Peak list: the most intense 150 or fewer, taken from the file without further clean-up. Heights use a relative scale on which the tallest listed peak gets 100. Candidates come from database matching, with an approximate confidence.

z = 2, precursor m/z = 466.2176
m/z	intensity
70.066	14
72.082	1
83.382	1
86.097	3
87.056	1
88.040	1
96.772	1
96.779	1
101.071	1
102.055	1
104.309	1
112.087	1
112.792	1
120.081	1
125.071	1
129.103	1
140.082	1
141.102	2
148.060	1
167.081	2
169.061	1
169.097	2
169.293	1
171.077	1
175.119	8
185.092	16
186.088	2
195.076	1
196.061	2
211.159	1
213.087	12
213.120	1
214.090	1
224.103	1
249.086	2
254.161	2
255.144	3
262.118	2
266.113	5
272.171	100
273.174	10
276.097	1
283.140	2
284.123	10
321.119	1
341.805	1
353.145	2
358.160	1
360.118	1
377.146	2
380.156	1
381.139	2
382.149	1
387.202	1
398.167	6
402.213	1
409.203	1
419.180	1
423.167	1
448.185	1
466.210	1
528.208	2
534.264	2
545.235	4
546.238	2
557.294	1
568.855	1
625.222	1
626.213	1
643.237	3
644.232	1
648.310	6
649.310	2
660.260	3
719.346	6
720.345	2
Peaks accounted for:
175.119 → y1 +R
272.171 → y2 +P
387.202 → y3 +D
534.264 → y4 +F
648.310 → y5 +N
719.346 → y6 +A
213.087 → b2 +DP
284.123 → b3 +A
398.167 → b4 +N
545.235 → b5 +F
660.260 → b6 +D
254.161 → y2-H2O
255.144 → y2-NH3
195.076 → b2-H2O
266.113 → b3-H2O
380.156 → b4-H2O
381.139 → b4-NH3
528.208 → b5-NH3
643.237 → b6-NH3
88.040 → a1
185.092 → a2
141.102 → int(PA-CO)
169.097 → int(PA)
186.088 → int(AN)
262.118 → int(NF)
283.140 → int(PAN)
377.146 → int(NFD)
448.185 → int(ANFD)
70.066 → imm P
87.056 → imm N
112.087 → imm R-NH3
120.081 → imm F
214.090 → b2 13C
273.174 → y2 13C
546.238 → b5 13C
649.310 → y5 13C
720.345 → y6 13C
Sequences that fit: {"DPANFDPR": 0.99}
Theoretical neutral mass: 930.4195 Da | Share of listed intensity explained: 90% | Cleavages seen: 6 of 7 | Stretches of unproven order: D1-P2

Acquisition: For digestion, trypsin was used. The measurements used Q Exactive as the mass spectrometer and HCD for fragmentation.